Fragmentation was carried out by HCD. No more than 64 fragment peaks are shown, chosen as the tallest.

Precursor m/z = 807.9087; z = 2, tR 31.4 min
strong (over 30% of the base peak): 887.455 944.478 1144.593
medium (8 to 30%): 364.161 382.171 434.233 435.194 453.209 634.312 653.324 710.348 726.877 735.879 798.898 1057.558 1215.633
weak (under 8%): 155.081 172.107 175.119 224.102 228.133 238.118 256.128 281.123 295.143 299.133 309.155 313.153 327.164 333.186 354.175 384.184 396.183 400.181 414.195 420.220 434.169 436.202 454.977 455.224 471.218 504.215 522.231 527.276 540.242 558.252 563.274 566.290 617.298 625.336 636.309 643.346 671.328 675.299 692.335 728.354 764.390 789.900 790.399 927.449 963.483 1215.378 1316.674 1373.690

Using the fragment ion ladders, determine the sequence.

The neutral mass is 1613.803 Da for the 2+ precursor at m/z 807.9087.

Start at 19.018 (water plus a proton) and follow the y series from the C-terminus:
y1 175.119: +156.101 = R
y3 333.186: +158.067 = a gap (could be A + S, or G + T, in either order)
y4 434.233: +101.047 = T
y5 563.274: +129.041 = E
y6 634.312: +71.038 = A
y 790.399: +156.087 = a gap (could be R, or G + V, in either order)
y 887.455: +97.056 = P
y 944.478: +57.023 = G
y 1057.558: +113.080 = L/I
y 1144.593: +87.035 = S
y 1215.633: +71.040 = A
y 1316.674: +101.041 = T
y 1373.690: +57.016 = G
From the end of the y ladder to the whole peptide (MH+): 241.12 = residues not identified by this step

In the b series, reading runs from the N-terminus and begins at a proton (1.007):
b 299.133: +298.126 = residues not identified by this step
b 400.181: +101.048 = T
b 471.218: +71.037 = A
b 558.252: +87.034 = S
b 671.328: +113.076 = L/I
b 728.354: +57.026 = G

Putting the steps together: [241.12 Da]GTASLGP[156.087 Da]AET[158.067 Da]R. This is not a full sequence. Read L as L or I.

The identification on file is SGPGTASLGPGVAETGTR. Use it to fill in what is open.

241.12 = SGP (calculated 241.106)
156.087 = GV (calculated 156.090)
158.067 = GT (calculated 158.069)
Its calculated mass is 1613.801 Da, and the precursor gives 1613.803.

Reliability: 99%
Peak labels: y_1 (175.119), y_3 (333.186), y_4 (434.233), y_5 (563.274), y_6 (634.312), y_8 (790.399), y_9 (887.455), y_10 (944.478), y_11 (1057.558), y_12 (1144.593), y_13 (1215.633), y_14 (1316.674), y_15 (1373.690), y_16(2+) (735.879), y_17(2+) (764.390), b_4 (299.133), b_5 (400.181), b_6 (471.218), b_7 (558.252), b_8 (671.328), b_9 (728.354), y_10-NH3 (927.449), y_16-H2O(2+) (726.877), b_3-H2O (224.102), b_4-H2O (281.123), b_5-H2O (382.171), b_6-H2O (453.209), b_7-H2O (540.242), b_8-H2O (653.324), b_9-H2O (710.348), b_12-H2O (963.483), p-H2O(2+) (798.898), internal GP (155.081), internal GVA (228.133), internal PGT-H2O (238.118), internal PGT (256.128), internal PGTA (327.164), internal PGTAS (414.195), internal PGTASL (527.276)